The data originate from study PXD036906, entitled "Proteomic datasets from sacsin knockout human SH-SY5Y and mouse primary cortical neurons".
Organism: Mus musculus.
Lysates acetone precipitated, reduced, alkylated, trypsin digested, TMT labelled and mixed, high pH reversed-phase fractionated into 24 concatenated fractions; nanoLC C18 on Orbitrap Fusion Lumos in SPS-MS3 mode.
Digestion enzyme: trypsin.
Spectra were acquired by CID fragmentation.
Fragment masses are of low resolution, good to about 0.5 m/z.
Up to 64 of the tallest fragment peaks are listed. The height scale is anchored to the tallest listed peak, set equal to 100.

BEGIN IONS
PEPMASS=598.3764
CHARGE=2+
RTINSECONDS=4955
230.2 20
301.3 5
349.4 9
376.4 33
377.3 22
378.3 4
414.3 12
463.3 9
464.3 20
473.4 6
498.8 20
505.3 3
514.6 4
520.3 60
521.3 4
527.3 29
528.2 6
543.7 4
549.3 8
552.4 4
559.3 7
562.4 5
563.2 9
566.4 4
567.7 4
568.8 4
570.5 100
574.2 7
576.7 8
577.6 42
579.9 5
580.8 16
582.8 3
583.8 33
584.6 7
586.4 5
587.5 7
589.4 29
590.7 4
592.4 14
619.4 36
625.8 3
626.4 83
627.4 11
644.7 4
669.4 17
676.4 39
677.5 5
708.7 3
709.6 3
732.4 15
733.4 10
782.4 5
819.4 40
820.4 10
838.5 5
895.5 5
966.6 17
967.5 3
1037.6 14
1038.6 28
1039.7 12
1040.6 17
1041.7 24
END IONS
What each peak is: 349.4 = a1 | 376.4 = y1 | 463.3 = y2 | 464.3 = b2 | 520.3 = y3 | 521.3 = y3 isotope | 549.3 = a3 | 559.3 = b3-H2O | 577.6 = b3 | 589.4 = prec-H2O 2+ | 619.4 = y4 | 676.4 = b4 | 677.5 = b4 isotope | 732.4 = y5 | 819.4 = y6
First choice: (tmt)-FSLVGSK(tmt) - 0.99
Chemical formula: C50[13C]8H96N10[15N]2O14; Precursor mass error: +0.4 ppm; Matched intensity: 36%; Protein: FYVE, RhoGEF and PH domain-containing protein 4 (Fgd4, Q91ZT5); Precursor neutral mass: 1194.738 Da; Order not fixed by the main ion series: none